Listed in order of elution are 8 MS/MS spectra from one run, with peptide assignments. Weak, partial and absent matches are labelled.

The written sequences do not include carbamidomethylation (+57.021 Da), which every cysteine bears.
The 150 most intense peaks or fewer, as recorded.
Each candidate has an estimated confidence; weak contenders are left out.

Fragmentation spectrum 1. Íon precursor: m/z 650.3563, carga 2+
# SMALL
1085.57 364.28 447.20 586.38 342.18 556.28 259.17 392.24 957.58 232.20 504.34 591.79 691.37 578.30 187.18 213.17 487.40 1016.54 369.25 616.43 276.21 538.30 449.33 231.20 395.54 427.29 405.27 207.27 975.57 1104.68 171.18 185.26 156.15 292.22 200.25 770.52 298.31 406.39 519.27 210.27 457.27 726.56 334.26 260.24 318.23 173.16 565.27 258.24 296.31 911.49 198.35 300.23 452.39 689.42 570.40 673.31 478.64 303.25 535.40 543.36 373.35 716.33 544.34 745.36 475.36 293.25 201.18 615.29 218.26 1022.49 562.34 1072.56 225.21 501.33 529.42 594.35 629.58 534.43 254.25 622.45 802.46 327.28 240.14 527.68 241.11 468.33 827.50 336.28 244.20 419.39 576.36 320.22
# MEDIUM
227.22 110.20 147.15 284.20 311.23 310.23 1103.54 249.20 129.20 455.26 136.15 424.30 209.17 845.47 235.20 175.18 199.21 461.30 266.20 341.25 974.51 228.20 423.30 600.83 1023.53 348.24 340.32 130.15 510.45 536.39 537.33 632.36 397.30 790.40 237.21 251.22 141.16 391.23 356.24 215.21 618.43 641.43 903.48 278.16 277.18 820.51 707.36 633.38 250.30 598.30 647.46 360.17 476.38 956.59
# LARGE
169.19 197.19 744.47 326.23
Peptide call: (+26)-VAEETPHLIHK
Posterior probability: 0.80
Marked peaks: 110.20 immonium H | 147.15 y1 | 169.19 a2 | 197.19 b2 | 266.20 y2-18 | 284.20 y2 | 326.23 b3 | 397.30 y3 | 423.30 y7^2+ | 427.29 a4 | 455.26 b4 | 510.45 y4 | 556.28 b5 | 641.43 precursor-18^2+ | 647.46 y5 | 744.47 y6 | 745.36 y6 isotope | 790.40 b7 | 827.50 y7-18 | 845.47 y7 | 903.48 b8 | 956.59 y8-18 | 974.51 y8 | 975.57 y8 isotope | 1016.54 b9 | 1085.57 y9-18 | 1103.54 y9 | 1104.68 y9 isotope

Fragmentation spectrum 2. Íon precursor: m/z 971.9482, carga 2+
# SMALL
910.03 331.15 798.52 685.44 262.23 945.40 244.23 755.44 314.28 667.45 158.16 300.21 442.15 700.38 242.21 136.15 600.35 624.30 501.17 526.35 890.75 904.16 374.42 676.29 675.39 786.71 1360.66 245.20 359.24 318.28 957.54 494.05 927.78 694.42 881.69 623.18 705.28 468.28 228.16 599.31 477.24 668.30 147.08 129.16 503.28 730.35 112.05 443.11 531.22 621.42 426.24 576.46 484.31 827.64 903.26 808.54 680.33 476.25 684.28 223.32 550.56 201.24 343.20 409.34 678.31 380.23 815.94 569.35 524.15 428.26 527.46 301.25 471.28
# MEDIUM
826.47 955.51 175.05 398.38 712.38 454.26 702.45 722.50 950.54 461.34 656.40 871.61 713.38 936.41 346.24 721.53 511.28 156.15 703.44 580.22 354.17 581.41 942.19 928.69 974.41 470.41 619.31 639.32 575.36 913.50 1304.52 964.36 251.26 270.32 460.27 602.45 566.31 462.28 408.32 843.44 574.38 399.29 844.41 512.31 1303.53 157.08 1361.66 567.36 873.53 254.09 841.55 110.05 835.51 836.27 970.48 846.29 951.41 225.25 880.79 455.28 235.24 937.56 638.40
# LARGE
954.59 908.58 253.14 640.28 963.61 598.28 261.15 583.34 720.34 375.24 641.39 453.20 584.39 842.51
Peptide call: RLPTDFNEGASN(deam)NTYSR
Posterior probability: 0.90
Residues the ladder does not order: R1-L2, P3-T4, N7-G9, T14-S16
Marked peaks: 129.16 a1 | 136.15 immonium Y | 175.05 y1 | 242.21 a2 | 253.14 b2-17 | 270.32 b2 | 468.28 b4 | 526.35 y4 | 566.31 b5-17 | 583.34 b5 | 640.28 y5 | 641.39 y5 isotope | 702.45 a6 | 712.38 b6-18 | 730.35 b6 | 755.44 y6 | 826.47 b7-18 | 827.64 b7-18 isotope | 842.51 y7 | 843.44 y7 isotope | 913.50 y8 | 1303.53 b12 | 1360.66 y12

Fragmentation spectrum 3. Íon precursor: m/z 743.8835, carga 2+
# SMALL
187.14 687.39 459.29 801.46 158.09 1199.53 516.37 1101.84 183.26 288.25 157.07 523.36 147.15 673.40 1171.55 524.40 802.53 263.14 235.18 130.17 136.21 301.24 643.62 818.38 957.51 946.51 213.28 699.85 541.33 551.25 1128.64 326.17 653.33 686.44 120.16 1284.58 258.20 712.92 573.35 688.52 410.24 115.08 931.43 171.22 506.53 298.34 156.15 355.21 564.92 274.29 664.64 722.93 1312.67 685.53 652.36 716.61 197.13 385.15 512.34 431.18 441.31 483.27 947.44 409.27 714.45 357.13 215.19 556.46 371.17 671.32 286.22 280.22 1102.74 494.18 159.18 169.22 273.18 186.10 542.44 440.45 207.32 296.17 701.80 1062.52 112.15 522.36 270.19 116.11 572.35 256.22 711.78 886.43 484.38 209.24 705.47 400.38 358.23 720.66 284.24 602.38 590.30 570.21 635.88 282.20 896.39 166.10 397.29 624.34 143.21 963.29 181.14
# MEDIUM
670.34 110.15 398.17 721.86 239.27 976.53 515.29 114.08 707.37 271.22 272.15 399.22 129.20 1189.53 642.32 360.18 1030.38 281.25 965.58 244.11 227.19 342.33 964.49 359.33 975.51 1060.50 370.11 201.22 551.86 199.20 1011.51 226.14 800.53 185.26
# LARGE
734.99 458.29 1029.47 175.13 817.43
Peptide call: (ac)-VRENEPFDVALR
Posterior probability: 0.85
Residues the ladder does not order: V1-R2, P6-F7
Marked peaks: 114.08 a1 | 120.16 immonium F | 157.07 y1-18 | 158.09 y1-17 | 175.13 y1 | 280.22 b2-18 | 281.25 b2-17 | 288.25 y2 | 359.33 y3 | 410.24 b3-17 | 441.31 y4-17 | 458.29 y4 | 459.29 y4 isotope | 515.29 b8^2+ | 541.33 b4 | 573.35 y5 | 642.32 a5 | 652.36 b5-18 | 653.33 b5-17 | 670.34 b5 | 671.32 b5 isotope | 734.99 precursor-18^2+ | 817.43 y7 | 818.38 y7 isotope | 896.39 b7-18 | 946.51 y8 | 947.44 y8 isotope | 1011.51 b8-18 | 1029.47 b8 | 1030.38 b8 isotope | 1060.50 y9 | 1189.53 y10 | 1199.53 b10 | 1312.67 b11

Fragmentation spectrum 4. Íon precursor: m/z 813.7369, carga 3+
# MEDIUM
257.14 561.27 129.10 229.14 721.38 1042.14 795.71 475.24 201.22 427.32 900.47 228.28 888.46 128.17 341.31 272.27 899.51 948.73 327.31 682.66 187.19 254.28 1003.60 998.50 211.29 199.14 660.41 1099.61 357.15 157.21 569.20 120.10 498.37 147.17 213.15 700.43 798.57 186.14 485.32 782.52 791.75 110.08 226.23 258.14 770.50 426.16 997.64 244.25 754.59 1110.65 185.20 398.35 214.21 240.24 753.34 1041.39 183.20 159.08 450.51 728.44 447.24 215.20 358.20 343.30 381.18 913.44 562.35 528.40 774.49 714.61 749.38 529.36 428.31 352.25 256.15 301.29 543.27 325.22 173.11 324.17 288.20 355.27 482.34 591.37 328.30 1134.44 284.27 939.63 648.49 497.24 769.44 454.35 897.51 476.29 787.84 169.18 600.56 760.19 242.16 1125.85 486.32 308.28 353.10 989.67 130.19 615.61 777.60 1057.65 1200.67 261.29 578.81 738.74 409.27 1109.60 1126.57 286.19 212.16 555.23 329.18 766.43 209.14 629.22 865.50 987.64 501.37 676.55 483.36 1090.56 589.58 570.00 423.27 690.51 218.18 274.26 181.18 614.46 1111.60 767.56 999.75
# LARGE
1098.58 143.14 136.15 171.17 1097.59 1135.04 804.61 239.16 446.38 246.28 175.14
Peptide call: (+26)-DSKGDLLELYCGNGNFSLALAR
Posterior probability: 0.85
Residues the ladder does not order: D1-S2, G4-L6, L7-L9, Y10-G14, F16-S17, L18-L20
Marked peaks: 120.10 immonium F | 136.15 immonium Y | 175.14 y1 | 201.22 a2 | 229.14 b2 | 246.28 y2 | 357.15 b3 | 446.38 y8^2+ | 543.27 y5 | 777.60 y7 | 899.51 y16^2+ | 997.64 b9 | 1042.14 y19^2+ | 1097.59 b20^2+

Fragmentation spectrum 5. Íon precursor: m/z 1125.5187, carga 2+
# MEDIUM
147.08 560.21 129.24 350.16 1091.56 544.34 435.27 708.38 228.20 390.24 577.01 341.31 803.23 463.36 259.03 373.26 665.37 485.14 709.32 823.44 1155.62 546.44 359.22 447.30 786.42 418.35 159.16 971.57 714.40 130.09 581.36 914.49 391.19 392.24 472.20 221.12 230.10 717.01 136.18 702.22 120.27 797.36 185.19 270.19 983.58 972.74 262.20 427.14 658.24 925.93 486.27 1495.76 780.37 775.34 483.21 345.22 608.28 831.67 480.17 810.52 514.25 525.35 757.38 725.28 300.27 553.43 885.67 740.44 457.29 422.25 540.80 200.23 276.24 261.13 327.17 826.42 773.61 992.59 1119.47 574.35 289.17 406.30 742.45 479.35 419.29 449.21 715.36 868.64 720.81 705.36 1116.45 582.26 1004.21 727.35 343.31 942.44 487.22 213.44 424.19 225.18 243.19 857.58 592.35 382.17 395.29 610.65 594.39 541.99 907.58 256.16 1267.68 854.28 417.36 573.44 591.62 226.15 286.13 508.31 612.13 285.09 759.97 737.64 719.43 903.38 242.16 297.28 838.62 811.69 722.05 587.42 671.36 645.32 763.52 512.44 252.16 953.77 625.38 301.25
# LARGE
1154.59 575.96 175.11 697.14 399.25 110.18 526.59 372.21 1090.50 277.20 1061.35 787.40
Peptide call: GM(diox)EIEYVELPTSSFAEM(ox)IR
Posterior probability: 0.35
Close rivals: LARQGMDEMEIYIWDHDK (0.15)
The fragments do not clearly separate these candidates.
Marked peaks for the first candidate: 120.27 immonium F | 136.18 immonium Y | 175.11 y1 | 221.12 b2 | 270.19 y2-18 | 350.16 b3 | 435.27 y3 | 463.36 b4 | 574.35 b5-18 | 592.35 b5 | 727.35 a6 | 826.42 a7 | 854.28 b7 | 983.58 b8 | 1116.45 precursor-18^2+ | 1154.59 y10 | 1155.62 y10 isotope | 1267.68 y11 | 1495.76 y13

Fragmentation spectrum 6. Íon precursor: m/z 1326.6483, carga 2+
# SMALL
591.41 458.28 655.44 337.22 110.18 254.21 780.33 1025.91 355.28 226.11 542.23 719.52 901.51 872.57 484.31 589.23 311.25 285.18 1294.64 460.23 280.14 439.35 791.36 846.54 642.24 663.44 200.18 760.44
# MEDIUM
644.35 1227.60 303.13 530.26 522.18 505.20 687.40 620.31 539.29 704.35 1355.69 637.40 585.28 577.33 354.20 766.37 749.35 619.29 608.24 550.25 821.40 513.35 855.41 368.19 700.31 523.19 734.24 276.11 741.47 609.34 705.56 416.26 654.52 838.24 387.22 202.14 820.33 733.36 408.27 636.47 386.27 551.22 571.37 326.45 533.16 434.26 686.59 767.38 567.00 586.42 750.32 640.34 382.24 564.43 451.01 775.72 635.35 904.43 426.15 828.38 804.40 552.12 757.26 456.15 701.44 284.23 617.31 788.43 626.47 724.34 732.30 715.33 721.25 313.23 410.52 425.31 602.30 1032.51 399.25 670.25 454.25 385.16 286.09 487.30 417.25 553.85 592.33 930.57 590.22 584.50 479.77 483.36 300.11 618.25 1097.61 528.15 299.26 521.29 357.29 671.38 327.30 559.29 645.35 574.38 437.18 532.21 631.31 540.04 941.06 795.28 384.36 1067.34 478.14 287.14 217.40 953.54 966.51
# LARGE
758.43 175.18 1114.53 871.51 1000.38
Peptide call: NAND(-h2o)GISIAQTTEGALNEINNNLQR
Posterior probability: 0.75
Close rivals: NANDGIS(-h2o)IAQTTEGALNEINNNLQR (0.15)
Localization is not certain.
Marked peaks for the first candidate: 175.18 y1 | 286.09 y2-17 | 300.11 b3 | 303.13 y2 | 399.25 y3-17 | 416.26 y3 | 426.15 a5 | 437.18 b5-17 | 454.25 b5 | 530.26 y4 | 550.25 b6-17 | 644.35 y5 | 645.35 y5 isotope | 749.35 b8-18 | 758.43 y6 | 767.38 b8 | 820.33 b9-18 | 821.40 b9-17 | 871.51 y7 | 872.57 y7 isotope | 966.51 b10 | 1000.38 y8 | 1114.53 y9 | 1227.60 y10 | 1355.69 y12

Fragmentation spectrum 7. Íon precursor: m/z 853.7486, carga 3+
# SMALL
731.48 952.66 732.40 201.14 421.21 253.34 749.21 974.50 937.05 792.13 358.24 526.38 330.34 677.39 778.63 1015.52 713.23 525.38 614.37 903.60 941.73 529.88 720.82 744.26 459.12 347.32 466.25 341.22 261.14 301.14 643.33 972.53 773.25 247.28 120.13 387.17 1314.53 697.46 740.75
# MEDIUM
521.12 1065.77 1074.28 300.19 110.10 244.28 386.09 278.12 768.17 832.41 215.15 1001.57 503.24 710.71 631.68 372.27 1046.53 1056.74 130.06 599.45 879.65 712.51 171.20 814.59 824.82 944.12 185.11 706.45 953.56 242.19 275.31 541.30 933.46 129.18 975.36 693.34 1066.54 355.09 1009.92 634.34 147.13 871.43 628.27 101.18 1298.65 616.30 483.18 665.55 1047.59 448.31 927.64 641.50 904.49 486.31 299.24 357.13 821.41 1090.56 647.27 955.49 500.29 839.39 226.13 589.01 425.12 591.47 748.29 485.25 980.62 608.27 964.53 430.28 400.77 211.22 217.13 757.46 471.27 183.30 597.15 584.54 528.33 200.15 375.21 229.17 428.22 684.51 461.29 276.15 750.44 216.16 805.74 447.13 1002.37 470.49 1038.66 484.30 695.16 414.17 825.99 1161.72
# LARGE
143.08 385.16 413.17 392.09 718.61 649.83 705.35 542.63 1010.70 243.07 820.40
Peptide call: no reliable match

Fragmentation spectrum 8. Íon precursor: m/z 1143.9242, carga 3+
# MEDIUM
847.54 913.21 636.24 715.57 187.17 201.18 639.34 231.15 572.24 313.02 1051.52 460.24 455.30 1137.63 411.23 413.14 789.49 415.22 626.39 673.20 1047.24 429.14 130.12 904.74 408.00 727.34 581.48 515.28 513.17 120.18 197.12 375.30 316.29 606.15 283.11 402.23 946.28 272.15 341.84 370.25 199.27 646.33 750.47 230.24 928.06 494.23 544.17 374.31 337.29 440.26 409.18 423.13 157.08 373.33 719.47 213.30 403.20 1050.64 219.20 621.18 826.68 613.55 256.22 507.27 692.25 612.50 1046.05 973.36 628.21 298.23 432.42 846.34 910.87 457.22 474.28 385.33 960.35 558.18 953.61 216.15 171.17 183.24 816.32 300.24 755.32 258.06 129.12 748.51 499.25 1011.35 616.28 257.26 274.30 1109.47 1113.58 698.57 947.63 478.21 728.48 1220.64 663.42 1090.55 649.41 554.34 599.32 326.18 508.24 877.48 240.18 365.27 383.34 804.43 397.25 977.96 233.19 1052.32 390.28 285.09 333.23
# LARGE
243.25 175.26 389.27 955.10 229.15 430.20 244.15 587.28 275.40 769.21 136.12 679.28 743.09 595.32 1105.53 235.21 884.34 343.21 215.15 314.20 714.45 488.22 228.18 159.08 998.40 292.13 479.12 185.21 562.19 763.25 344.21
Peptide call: none found

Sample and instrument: Sample from Salmonella phage SPN3US. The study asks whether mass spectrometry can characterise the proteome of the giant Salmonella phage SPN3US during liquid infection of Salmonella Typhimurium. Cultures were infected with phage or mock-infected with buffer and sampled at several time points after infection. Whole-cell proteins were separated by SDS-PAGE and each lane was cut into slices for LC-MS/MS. Sample conditions: material: cells; medium: M9CA medium with glucose. The protease here was trypsin. The mass spectrometer was Orbitrap Fusion Lumos. Expect fragment mass errors of up to 0.5 m/z.